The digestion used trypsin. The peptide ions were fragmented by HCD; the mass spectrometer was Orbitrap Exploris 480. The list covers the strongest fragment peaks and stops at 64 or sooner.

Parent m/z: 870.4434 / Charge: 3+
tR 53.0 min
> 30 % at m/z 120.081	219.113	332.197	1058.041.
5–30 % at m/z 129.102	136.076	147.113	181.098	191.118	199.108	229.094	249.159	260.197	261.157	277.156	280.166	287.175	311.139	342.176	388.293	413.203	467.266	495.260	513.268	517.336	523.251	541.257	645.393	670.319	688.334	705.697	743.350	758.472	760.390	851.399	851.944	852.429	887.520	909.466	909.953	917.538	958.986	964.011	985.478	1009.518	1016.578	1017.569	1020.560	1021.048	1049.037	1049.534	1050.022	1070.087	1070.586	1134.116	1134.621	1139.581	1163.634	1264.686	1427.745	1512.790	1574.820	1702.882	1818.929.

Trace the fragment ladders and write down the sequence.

The precursor appears at m/z 870.4434 with charge 3+; its neutral mass is 2608.308 Da.

The y ions, taken from the C-terminus, build up from water plus a proton (19.018):
y1 147.113: +128.095 = K
y2 260.197: +113.084 = L/I
y3 388.293: +128.096 = K
y4 517.336: +129.043 = E
y5 645.393: +128.057 = Q
y6 758.472: +113.079 = L/I
y7 887.520: +129.048 = E
y8 1016.578: +129.058 = E
y9 1163.634: +147.056 = F
y10 1264.686: +101.052 = T
y11 1427.745: +163.059 = Y
y12 1574.820: +147.075 = F
y(n) 1702.882: +128.062 = possibly Q, or A + G
From the final y ion to the whole peptide (MH+): 906.43 = residues not identified by this step

Starting from a proton (1.007), the b series reads from the N-terminus:
b2 219.113: +218.106 = possibly A + F
b3 332.197: +113.084 = L/I
b4 495.260: +163.063 = Y

b 495.260 plus y 1702.882 differs from the neutral mass plus two protons by 412.18 = residues not identified by this step

Putting the steps together: [218.106]LY[412.18][128.062]FYTFEELQEKLK. This is not a full sequence. Read L as L or I.

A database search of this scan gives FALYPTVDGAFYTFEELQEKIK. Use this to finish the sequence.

218.106 Da is FA, whose residues add up to 218.106.
412.18 Da is PTVD, whose residues add up to 412.196.
128.062 Da is GA, whose residues add up to 128.059.
Its calculated mass is 2608.310 Da, and the precursor gives 2608.308.

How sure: confident
Fragment ions:
120.081,immonium F
129.102,y1-H2O
136.076,immonium Y
147.113,y1
181.098,internal PT-H2O
191.118,a2
199.108,internal PT
219.113,b2
249.159,internal LY-CO
260.197,y2
277.156,internal LY
311.139,internal FY
332.197,b3
388.293,y3
413.203,internal PTVD
467.266,a4
495.260,b4
517.336,y4
645.393,y5
758.472,y6
851.944,y14 2+
887.520,y7
909.466,y15 2+
958.986,y16 2+
1009.518,y17 2+
1016.578,y8
1049.037,y18-H2O 2+
1049.534,y18-NH3 2+
1058.041,y18 2+
1139.581,y19 2+
1163.634,y9
1264.686,y10
1427.745,y11
1574.820,y12
1702.882,y14